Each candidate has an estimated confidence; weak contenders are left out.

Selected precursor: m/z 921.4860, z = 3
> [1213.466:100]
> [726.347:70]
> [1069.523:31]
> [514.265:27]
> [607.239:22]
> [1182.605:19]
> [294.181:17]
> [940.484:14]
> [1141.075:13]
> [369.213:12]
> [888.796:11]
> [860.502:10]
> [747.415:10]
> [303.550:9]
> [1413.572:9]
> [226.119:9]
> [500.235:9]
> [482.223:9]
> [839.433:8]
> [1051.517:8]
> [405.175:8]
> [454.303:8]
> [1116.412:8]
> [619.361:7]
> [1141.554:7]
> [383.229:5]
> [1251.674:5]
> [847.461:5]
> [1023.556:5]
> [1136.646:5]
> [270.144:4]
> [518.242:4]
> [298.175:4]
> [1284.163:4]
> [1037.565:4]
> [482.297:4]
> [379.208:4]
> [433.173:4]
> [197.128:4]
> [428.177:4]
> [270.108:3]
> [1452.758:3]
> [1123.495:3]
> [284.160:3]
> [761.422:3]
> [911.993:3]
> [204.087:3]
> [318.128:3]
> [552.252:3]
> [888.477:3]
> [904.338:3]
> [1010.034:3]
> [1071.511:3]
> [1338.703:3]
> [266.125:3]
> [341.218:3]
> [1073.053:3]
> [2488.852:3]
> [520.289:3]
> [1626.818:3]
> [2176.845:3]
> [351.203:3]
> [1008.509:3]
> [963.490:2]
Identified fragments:
y6 726.347
y9 1069.523
y4 514.265
y10 1182.605
y2 294.181
y8 940.484
y19^2 1141.075
b4 369.213
b8 860.502
b7 747.415
y7 839.433
y9-H2O 1051.517
a5 454.303
b6 619.361
internal PTAI 383.229
b11 1251.674
b15^2 847.461
b9 1023.556
b10 1136.646
internal PTA 270.144
b3 298.175
b5 482.297
internal IHQ 379.208
internal PN[+0.9840]GY 433.173
b2 197.128
internal PN[+0.9840]G 270.108
b13 1452.758
b16^2 911.993
b18-H2O^2 1010.034
b12 1338.703
internal HQ 266.125
a4 341.218
internal PTAIH 520.289
y14 1626.818
b4-H2O 351.203
y17^2 1008.509
Candidate: VPTAIHQLYLDSNKIETIPN[+0.9840]GYFK
Certainty: 98%
Mass error: +1.3 ppm
From protein: Prolargin (PRELP, P51888)

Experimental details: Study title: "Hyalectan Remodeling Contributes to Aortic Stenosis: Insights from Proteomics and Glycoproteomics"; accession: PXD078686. The sample was prepared from Homo sapiens. Recorded for this sample: material: aortic valve leaflet; extract: 4 M guanidine hydrochloride extract (core matrisome), deglycosylated. Protease: trypsin. For these measurements the instrument was Q Exactive HF and fragmentation was done by HCD.